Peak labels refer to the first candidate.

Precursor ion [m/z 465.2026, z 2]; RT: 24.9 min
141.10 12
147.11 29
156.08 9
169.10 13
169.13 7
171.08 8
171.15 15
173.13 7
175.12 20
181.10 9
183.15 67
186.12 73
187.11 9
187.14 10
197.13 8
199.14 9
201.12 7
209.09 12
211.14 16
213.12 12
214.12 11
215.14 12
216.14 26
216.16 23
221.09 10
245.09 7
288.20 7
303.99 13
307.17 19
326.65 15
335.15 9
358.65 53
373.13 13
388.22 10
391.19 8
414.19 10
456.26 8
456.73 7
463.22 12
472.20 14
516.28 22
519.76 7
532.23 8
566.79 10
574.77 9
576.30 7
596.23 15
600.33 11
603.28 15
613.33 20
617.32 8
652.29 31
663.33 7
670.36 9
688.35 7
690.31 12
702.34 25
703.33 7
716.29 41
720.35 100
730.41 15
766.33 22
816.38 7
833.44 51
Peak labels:
175.12 y1
335.15 y2
596.23 y4
766.33 y6
221.09 b2
532.23 y4-CH4SO
702.34 y6-CH4SO
Peptide call: YGLNM(ox)C(cam)R 90%
Modified residues: oxidation on M5 and carbamidomethylation on C6 | Error: +1.2 ppm | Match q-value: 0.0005

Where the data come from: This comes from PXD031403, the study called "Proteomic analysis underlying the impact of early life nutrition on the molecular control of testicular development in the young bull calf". The biological source of the sample is Bos taurus. Recorded for this sample: material: testes parenchyma. The digesting enzyme was trypsin. Fragmentation was carried out by HCD, with Q Exactive as the instrument.